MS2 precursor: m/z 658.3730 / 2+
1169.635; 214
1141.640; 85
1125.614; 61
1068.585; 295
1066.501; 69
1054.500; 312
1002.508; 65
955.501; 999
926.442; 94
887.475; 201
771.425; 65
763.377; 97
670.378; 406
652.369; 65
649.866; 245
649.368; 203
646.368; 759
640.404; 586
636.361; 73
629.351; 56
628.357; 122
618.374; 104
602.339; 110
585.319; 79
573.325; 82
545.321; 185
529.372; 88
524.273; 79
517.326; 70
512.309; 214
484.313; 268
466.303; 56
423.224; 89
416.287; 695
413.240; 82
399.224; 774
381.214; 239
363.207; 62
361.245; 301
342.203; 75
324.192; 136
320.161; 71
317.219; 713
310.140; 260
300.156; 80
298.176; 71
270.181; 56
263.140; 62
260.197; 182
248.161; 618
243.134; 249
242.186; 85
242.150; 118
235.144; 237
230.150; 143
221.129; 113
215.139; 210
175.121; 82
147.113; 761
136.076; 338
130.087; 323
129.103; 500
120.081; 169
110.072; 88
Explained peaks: y(1) +K (147.11); y(2) +T (248.16); y(3) +L (361.25); y(5) +PD (573.33); y(6) +P (670.38); y(7) +T (771.43); b(5) (545.32); b(6) +T (646.37); b(9) +PPD (955.50); b(10) +L (1068.59); b(11) +T (1169.64); b(11)++ (585.32); y(1)-H2O (129.10); y(1)-NH3 (130.09); y(2)-H2O (230.15); y(6)-H2O (652.37); b(6)-H2O (628.36); b(7)-H2O++ (363.21); a(5) (517.33); a(6) (618.37); a(11) (1141.64); prec-H2O++ (649.37); prec-NH3++ (649.87); IT internal (215.14); PPD internal (310.14); PPDL internal (423.22); PPDLT internal (524.27); immonium F (120.08); b(6)-H2O isotope (629.35)
Peptide call: RGFAITPPDLTK (confidence 99%)
Modifications: none
Molecular formula: C60H98N16O17
Calculated monoisotopic mass: 1314.7296 Da
Error: +1.4 ppm
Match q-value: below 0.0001
Source protein: 2,3-bisphosphoglycerate-dependent phosphoglycerate mutase (gpmA, Q7N6S0)
Taxon: Photorhabdus laumondii
Precursor neutral mass: 1314.731 Da
Order not shown by the fragments: R1-I5, P8-D9
Probably mixed in: YVGAYSALMEGR [z=2] - y(1) (175.12); b(2) (263.14); b(3) (320.16); y(7) (763.38); y(8) (926.44); y(10) (1054.50)

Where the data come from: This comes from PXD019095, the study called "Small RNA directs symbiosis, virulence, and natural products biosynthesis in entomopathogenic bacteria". The biological source of the sample is Photorhabdus laumondii. Protein cleavage by trypsin. MS instrument: Q Exactive.